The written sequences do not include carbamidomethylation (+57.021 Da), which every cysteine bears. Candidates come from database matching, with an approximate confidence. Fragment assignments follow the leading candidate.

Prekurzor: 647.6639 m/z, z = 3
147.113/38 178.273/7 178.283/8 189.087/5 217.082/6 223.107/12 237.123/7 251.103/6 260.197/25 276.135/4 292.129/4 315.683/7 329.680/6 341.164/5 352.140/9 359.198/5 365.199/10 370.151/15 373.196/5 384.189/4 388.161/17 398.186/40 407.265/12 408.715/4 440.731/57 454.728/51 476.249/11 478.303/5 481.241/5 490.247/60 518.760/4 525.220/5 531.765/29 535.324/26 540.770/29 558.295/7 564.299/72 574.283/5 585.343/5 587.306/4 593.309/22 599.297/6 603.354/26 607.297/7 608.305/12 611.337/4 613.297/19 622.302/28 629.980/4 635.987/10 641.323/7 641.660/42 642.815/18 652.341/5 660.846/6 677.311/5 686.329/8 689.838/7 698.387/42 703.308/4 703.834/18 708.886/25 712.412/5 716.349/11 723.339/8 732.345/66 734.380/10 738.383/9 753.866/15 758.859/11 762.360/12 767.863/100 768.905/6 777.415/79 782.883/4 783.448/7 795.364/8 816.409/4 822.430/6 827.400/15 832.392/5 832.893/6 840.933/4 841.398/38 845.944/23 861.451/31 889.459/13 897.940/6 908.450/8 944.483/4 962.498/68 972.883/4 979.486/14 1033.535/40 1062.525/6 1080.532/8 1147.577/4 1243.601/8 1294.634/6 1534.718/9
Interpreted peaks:
mz,ion
147.113,y_1
223.107,a_2
251.103,b_2
260.197,y_2
276.135,int GAF
292.129,int YGA
341.164,b_5^2
370.151,b_3-H2O
388.161,b_3
398.186,b_6^2
407.265,y_3
454.728,b_7^2
478.303,y_4
481.241,b_8-H2O^2
490.247,b_8^2
525.220,b_4
531.765,b_9-H2O^2
535.324,y_5
540.770,b_9^2
564.299,y_14^3
593.309,y_15^3
613.297,b_10-H2O^2
622.302,b_10^2
641.660,prec-H2O^3
698.387,y_6
703.834,b_11^2
708.886,y_12^2
723.339,b_12-H2O^2
732.345,b_12^2
758.859,b_13-H2O^2
767.863,b_13^2
768.905,y_13-NH3^2
777.415,y_13^2
795.364,b_6
832.392,b_14-H2O^2
832.893,b_14-H2O^2 M+1
841.398,b_14^2
845.944,y_14^2
861.451,y_7
889.459,y_15^2
897.940,b_15^2
908.450,b_7
944.483,y_8-H2O
962.498,y_8
979.486,b_8
1033.535,y_9
1062.525,b_9-H2O
1080.532,b_9
1243.601,b_10
1534.718,b_13
Candidate: YSHHRNIATYYGAFIK
Estimated confidence: 0.99
Mods: none
Formula: C91H129N25O23
Monoisotopic mass: 1939.9693 Da
Error: +0.3 ppm
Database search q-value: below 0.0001
Precursor neutral mass: 1939.970 Da

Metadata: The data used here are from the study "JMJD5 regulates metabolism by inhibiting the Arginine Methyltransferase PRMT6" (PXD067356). Organisms in this study: Homo sapiens and Mus musculus. Experimental condition: genotype: JMJD5 wild type. The digesting enzyme was trypsin. The peptide ions were fragmented by HCD; the mass spectrometer was Orbitrap Fusion Lumos.